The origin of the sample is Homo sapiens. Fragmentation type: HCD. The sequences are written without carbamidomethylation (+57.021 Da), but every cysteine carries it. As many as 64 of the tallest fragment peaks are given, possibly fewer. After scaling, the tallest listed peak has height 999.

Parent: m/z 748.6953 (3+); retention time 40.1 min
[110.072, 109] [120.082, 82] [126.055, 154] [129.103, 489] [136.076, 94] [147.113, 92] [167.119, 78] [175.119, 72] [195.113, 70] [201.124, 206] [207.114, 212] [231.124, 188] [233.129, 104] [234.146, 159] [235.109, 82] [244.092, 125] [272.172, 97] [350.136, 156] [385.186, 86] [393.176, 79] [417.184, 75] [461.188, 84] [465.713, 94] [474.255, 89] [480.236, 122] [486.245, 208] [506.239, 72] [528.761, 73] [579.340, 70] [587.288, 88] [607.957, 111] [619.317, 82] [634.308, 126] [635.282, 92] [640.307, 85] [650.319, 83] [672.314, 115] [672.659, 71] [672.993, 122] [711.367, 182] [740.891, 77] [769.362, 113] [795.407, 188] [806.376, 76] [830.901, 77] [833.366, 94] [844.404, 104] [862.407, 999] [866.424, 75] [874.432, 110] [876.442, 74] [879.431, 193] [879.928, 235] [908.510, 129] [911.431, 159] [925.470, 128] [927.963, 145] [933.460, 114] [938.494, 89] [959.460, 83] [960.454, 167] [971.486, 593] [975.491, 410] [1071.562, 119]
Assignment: DIPPPPM(+15.99)DEKHPYYNSISK
Est. probability: 90%
Modified residues: oxidation on M7
Calculated mass: 2243.0569 Da
Precursor error: +3.2 ppm
Explained intensity: 33%
Cleavages seen: 8 of 18
Source protein: Phosphoglycerate mutase 2 (PGAM2, P15259)
Precursor neutral mass: 2243.064 Da
Labelled peaks:
147.113 y1
234.146 y2
711.367 y6
874.432 y7
971.486 y8
486.245 y8^2
911.431 y15^2
640.307 y16^3
672.659 y17^3
129.103 y1-18
879.431 y15-64^2
201.124 a2
110.072 Imm-H
136.076 Imm-Y
672.993 y17^3 isotope
879.928 y15-64^2 isotope